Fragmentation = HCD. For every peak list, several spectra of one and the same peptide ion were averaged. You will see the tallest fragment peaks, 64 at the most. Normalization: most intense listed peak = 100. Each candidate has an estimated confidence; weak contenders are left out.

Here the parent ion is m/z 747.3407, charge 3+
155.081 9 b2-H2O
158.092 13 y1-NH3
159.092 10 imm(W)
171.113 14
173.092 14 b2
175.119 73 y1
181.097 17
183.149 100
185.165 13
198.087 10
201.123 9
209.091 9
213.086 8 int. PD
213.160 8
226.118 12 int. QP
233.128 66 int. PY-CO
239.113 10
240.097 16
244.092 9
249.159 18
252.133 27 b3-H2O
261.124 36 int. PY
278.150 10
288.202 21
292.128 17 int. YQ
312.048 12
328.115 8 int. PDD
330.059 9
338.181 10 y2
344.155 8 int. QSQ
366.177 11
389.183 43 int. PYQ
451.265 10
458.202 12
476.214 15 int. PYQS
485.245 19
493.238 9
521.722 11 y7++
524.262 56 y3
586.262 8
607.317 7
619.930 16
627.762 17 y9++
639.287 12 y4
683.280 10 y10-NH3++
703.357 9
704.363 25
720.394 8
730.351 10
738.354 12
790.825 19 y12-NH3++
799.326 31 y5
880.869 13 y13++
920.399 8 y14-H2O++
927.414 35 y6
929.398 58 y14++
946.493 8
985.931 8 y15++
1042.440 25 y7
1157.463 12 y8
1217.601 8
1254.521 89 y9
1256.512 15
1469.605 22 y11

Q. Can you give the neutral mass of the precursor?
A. By the relation M = (m/z − 1.00728) × 3, M is 2239.000 Da.

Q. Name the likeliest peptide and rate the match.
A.
1. ATPLPYQSQPDDKC(+57.02)DWYR (almost certain, 99%)

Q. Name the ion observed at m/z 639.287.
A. Peak m/z 639.287 -> y4: the last 4 residues (DWYR), charge 1+.

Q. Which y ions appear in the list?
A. y1, y2, y3, y4, y5, y6, y7, y8, y9, y11, y13, y14 and y15.

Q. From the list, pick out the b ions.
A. b2.